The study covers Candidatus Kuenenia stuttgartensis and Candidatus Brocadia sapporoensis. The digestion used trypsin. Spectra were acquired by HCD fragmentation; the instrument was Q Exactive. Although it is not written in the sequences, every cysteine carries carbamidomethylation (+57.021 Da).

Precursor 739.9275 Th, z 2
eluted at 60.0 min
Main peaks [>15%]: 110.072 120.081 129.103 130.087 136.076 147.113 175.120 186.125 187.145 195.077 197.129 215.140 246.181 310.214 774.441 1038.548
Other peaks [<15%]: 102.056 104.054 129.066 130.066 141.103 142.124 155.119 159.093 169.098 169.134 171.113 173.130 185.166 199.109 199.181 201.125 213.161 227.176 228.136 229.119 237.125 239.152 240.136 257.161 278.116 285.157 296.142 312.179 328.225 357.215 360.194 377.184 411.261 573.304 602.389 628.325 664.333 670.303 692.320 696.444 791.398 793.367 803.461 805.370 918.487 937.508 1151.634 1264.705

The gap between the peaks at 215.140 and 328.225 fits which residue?
The separation is 113.085, consistent with leucine or isoleucine (L/I) at residue mass 113.084.

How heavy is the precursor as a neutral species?
First m/z − 1.00728, then × 2: 1477.840 Da.

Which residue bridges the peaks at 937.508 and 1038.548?
The separation is 101.040, consistent with threonine (T) at residue mass 101.048.

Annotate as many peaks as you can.
147.113 y1 +K, 246.181 y2 +V, 602.389 y5 +KVE, 774.441 y7 +GD, 937.508 y8 +Y, 1038.548 y9 +T, 1151.634 y10 +L, 1264.705 y11 +L, 215.140 b2 +IT, 328.225 b3 +L, 129.103 y1-H2O, 130.087 y1-NH3, 357.215 y3-H2O, 197.129 b2-H2O, 310.214 b3-H2O, 187.145 a2, 102.056 immonium E, 136.076 immonium Y

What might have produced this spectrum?
ITLLTYGDKVEVK (confidence 99%)

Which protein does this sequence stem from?
Conserved hypopethical protein (KsCSTR_15790, Q1Q1P4, Kuenenia stuttgartiensis), residues 87 to 99.

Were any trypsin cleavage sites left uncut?
Missed cleavage count: 1; located after K9.

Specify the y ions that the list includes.
y1, y2, y5, y7, y8, y9, y10 and y11.